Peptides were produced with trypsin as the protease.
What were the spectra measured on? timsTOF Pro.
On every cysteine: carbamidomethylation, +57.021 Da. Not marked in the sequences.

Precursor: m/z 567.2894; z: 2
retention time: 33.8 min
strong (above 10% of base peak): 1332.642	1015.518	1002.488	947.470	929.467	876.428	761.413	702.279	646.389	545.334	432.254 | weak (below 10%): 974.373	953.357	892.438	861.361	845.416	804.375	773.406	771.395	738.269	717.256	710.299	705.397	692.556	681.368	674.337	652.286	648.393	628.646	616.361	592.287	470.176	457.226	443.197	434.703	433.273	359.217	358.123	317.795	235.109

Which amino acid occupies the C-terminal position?
Arginine (R)

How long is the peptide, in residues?
11 residues in total.

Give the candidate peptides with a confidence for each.
SVADDTLSVAR, near certain, 99%

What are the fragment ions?
y4: 432.254
b5-H2O: 470.176
y5: 545.334
y6: 646.389
y7: 761.413
y8: 876.428
y9-H2O: 929.467
y9: 947.470